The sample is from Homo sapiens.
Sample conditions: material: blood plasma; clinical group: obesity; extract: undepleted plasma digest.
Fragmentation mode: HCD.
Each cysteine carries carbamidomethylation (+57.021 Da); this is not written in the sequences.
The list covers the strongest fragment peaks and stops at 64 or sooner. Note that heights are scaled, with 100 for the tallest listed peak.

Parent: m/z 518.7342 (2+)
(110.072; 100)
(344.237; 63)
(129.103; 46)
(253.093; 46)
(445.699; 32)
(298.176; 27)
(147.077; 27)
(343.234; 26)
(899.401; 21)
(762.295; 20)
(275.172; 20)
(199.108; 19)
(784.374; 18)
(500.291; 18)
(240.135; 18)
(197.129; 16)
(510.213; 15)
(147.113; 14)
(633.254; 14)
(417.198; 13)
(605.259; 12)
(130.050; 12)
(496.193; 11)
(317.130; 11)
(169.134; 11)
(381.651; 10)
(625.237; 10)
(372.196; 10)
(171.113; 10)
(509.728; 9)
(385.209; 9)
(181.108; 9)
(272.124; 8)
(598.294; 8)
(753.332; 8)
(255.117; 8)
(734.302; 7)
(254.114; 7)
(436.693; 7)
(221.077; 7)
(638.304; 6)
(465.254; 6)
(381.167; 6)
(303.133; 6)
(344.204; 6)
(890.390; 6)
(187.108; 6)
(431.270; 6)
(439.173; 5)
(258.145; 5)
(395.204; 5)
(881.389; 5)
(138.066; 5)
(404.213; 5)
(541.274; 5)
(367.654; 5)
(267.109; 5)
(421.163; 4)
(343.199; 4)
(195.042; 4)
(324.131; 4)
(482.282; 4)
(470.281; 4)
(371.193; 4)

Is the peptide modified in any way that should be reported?
No.

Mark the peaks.
147.077 [y1 +Q], 275.172 [y2 +K], 404.213 [y3 +E], 541.274 [y4 +H], 598.294 [y5 +G], 784.374 [y6 +W], 899.401 [y7 +D], 253.093 [b2 +HD], 439.173 [b3 +W], 496.193 [b4 +G], 633.254 [b5 +H], 317.130 [b5++], 762.295 [b6 +E], 381.651 [b6++], 890.390 [b7 +K], 445.699 [b7++], 130.050 [y1-NH3], 258.145 [y2-NH3], 881.389 [y7-H2O], 421.163 [b3-H2O], 436.693 [b7-H2O++], 605.259 [a5], 734.302 [a6], 509.728 [prec-H2O++], 267.109 [internal-HE], 324.131 [internal-GHE], 381.167 [internal-WGH], 395.204 [internal-HEK], 510.213 [internal-WGHE], 110.072 [imm H]

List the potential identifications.
HDWGHEKQ
Probability: 0.99
Other contenders: none

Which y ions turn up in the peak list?
y1, y2, y3, y4, y5, y6 and y7.

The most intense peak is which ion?
m/z 110.072 corresponds to imm H, i.e. the immonium ion of histidine.